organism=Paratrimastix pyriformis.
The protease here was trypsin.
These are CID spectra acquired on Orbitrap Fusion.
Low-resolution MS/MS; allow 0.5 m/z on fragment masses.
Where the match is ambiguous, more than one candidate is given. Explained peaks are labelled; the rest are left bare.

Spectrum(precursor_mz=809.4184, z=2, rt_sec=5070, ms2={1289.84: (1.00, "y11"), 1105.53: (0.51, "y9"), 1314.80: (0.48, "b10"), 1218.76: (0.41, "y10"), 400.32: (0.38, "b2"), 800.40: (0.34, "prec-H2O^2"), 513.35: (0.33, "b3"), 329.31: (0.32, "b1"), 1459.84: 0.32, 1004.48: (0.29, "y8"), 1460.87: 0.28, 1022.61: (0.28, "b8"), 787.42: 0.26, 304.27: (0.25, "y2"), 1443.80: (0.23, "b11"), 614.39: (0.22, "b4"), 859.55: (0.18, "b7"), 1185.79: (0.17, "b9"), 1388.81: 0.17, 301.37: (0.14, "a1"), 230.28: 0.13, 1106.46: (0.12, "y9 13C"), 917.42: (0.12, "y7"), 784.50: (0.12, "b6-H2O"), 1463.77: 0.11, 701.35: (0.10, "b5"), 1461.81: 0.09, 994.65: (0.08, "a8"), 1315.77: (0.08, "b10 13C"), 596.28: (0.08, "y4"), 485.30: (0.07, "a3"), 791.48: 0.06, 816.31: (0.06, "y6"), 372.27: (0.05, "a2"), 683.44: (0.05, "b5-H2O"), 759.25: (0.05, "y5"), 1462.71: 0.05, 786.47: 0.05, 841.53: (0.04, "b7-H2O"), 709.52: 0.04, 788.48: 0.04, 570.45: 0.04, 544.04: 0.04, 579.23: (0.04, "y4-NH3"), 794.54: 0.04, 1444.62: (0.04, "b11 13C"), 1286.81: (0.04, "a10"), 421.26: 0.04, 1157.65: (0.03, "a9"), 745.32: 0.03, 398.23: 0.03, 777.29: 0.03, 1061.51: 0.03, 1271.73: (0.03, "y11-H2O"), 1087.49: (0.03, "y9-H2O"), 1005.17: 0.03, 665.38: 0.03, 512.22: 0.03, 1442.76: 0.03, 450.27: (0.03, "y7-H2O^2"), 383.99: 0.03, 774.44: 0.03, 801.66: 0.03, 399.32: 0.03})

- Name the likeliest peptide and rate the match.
  1. (tmt)-VALTSTGYYEER (prob. 99%)

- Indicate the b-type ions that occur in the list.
  b1, b2, b3, b4, b5, b7, b8, b9, b10 and b11.

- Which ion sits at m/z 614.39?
  Ion b4 is the peak at m/z 614.39: the first 4 residues (VALT), charge 1+.

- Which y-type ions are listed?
  y2, y4, y5, y6, y7, y8, y9, y10 and y11.